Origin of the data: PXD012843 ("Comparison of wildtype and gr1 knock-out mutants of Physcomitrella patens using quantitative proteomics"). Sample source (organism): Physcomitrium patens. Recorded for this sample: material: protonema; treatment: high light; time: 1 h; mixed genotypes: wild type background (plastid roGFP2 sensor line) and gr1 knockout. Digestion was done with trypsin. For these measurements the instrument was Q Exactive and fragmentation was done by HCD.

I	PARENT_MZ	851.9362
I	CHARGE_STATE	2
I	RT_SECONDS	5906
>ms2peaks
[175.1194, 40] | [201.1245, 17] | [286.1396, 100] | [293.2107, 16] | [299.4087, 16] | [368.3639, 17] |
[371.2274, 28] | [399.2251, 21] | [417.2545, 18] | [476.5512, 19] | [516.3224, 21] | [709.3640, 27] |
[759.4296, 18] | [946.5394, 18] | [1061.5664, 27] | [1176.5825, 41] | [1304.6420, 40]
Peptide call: VADIQDDTSEIVGGKR
Confidence: firm
Modifications: none
Molecular formula: C70H119N21O28
Calculated monoisotopic mass: 1701.8533 Da
Error: +2.6 ppm
Intensity explained: 79%
Backbone bonds with an ion: 8 of 15
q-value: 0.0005
Neutral mass: 1701.858 Da
Matched peaks: 286.14 is b3 | 1176.58 is y11 | 1304.64 is y12 | 175.12 is y1 | 371.23 is a4 | 709.36 is y13²⁺ | 1061.57 is y10 | 516.32 is y5 | 399.23 is b4 | 417.25 is y4 | 946.54 is y9